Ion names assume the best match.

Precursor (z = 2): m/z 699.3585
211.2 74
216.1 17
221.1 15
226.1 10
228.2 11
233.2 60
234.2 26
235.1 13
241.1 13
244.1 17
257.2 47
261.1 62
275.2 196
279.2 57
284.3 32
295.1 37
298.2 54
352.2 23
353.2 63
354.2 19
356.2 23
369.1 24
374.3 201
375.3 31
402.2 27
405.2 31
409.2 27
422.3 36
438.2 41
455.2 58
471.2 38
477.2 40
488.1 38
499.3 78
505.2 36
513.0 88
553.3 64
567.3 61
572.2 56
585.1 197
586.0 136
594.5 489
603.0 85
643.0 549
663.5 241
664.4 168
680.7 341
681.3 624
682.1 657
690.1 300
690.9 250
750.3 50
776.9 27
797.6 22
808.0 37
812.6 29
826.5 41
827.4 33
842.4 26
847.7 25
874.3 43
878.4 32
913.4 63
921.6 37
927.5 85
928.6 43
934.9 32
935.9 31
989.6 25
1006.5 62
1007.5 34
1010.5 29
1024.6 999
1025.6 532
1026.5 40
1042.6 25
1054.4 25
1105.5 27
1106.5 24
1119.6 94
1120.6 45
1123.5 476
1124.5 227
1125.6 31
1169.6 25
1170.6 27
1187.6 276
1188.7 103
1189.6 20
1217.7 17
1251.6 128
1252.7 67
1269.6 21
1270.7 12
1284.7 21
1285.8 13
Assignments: b2 211.2, y2 275.2, b3-18 356.2, b3 374.3, b3 M+1 375.3, b4 471.2, y8(2+) 513.0, y9(2+) 594.5, y10(2+) 643.0, y5 663.5, precursor-18(2+) 690.1, y6 826.5, b7 921.6, y7 927.5, y7 M+1 928.6, y8-18 1006.5, y8 1024.6, y8 M+1 1025.6, b9-18 1105.5, b9 1123.5, b9 M+1 1124.5, y9-18 1169.6, y9-17 1170.6, y9 1187.6, y9 M+1 1188.7, b10 1251.6, b10 M+1 1252.7, y10 1284.7, y10 M+1 1285.8
Interpretation: LPYPTYWSDKK, 0.99
Modified residues: none
Calculated mass: 1396.7027 Da
Backbone bonds with an ion: 9 of 10
Protein: SWI/SNF chromatin-remodeling complex subunit SNF5 (SNF5, P18480)
Location: 321-331
Taxon: Saccharomyces cerevisiae
Residues whose order the peaks leave open: S8-D9

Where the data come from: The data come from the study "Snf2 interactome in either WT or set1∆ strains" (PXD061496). Organism(s): Saccharomyces cerevisiae. Experimental condition: material: Snf2-GFP affinity purification; extract: GFP nanobody pull-down, in-gel trypsin digest. The digest was prepared with trypsin. The mass spectrometer was Orbitrap Fusion. Low-resolution MS/MS; allow 0.5 m/z on fragment masses.